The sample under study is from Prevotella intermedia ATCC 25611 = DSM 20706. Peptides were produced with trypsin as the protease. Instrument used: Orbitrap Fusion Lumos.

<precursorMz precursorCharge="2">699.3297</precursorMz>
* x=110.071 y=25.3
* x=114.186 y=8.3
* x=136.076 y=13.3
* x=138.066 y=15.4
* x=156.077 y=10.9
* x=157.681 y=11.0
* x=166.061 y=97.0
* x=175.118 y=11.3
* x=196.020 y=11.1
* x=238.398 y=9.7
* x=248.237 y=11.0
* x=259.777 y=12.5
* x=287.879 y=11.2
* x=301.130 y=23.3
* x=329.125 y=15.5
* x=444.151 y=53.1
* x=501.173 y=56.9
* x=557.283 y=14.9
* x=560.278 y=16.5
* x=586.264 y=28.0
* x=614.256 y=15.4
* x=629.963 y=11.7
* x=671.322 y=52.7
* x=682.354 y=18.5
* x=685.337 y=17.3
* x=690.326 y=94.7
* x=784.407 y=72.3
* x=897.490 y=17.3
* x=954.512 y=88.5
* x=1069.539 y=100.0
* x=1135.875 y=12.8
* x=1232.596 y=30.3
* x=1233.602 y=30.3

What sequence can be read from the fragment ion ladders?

Precursor m/z 699.3297, charge 2+, neutral mass 1396.645 Da.

Reading from the C-terminal end, the y series starts at water plus a proton (19.018):
y1 175.118: +156.100 = R
y ion 557.283: +382.165 = a gap of unknown composition
y ion 671.322: +114.039 = N
y ion 784.407: +113.085 = L/I
y ion 897.490: +113.083 = L/I
y ion 954.512: +57.022 = G
y ion 1069.539: +115.027 = D
y ion 1232.596: +163.057 = Y
Delta (MH+ - last y): 165.06 = H with the terminal +27.99

From a start of one proton (1.007), the b ions read from the N-terminal end:
b1 166.061: +165.054 = H with the terminal +27.99
b2 329.125: +163.064 = Y
b3 444.151: +115.026 = D
b4 501.173: +57.022 = G
b5 614.256: +113.083 = L/I

Partial sequence: (fo)-HYDGLLN[gap 382.165]R. Any L could be I.

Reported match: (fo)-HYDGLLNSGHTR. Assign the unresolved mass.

The gap of 382.165 is SGHT, calculated 382.160.
Calculated mass 1396.648 Da; observed 1396.645 Da.

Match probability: 0.90
Ions assigned: 175.118 -> y1 | 557.283 -> y5 | 671.322 -> y6 | 784.407 -> y7 | 897.490 -> y8 | 954.512 -> y9 | 1069.539 -> y10 | 1232.596 -> y11 | 166.061 -> b1 | 329.125 -> b2 | 444.151 -> b3 | 501.173 -> b4 | 614.256 -> b5 | 138.066 -> a1 | 301.130 -> a2 | 586.264 -> a5 | 690.326 -> precursor-H2O²⁺ | 110.071 -> Imm-H | 136.076 -> Imm-Y | 1233.602 -> y11 13C